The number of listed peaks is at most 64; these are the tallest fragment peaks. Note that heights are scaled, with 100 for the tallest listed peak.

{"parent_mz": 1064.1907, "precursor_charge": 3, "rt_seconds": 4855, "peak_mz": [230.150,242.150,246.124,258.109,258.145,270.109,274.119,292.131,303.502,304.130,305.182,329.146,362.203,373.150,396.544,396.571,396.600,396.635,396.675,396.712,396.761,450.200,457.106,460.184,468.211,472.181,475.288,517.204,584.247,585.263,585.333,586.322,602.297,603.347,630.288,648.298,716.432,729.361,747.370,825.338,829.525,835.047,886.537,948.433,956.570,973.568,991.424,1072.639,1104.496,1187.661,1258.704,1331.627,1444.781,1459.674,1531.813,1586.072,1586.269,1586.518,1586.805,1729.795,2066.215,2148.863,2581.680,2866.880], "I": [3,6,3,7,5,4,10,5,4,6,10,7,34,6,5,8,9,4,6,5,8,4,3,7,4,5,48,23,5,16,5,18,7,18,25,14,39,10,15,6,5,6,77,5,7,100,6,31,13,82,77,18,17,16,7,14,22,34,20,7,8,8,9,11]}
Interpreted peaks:
ion	m/z
y(3) +GTK	305.182
y(4) +G	362.203
y(5) +L	475.288
y(6) +Q	603.347
y(7) +L	716.432
y(9) +GI	886.537
y(10) +S	973.568
y(11) +V	1072.639
y(12) +D	1187.661
y(13) +A	1258.704
y(14) +W	1444.781
y(15) +S	1531.813
b(6)	648.298
b(7) +V	747.370
b(11)	1104.496
b(13) +NI	1331.627
b(14) +Q	1459.674
y(2)-H2O	230.150
y(6)-H2O	585.333
y(6)-NH3	586.322
b(4)-H2O	460.184
b(5)-H2O	517.204
b(6)-H2O	630.288
b(7)-H2O	729.361
IQ internal	242.150
SW-CO internal	246.124
QE internal	258.109
SGI internal	258.145
SW internal	274.119
YQ internal	292.131
QEA internal	329.146
WAD internal	373.150
Putative peptide: EGYQGLVDGGQNIQEASWADVSGILQLGGTK
Assignment confidence: 99%
Chemical formula: C138H216N38O49
Theoretical neutral mass: 3189.5578 Da
Error: -2.4 ppm
Explained intensity: 74%
Bond coverage: 17 of 30
Precursor neutral mass: 3189.550 Da
Order taken from the database: E1-L6, D8-Q11, N12-I13, E15-A16, G23-I24, G29-K31

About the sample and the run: Taxon: Schistosoma mansoni. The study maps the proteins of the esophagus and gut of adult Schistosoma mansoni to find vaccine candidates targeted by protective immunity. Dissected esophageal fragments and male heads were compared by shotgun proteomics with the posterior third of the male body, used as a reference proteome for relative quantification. Conditions of this sample: material: esophageal fragment; time: adult, 45 days after mouse infection. Protein cleavage by trypsin.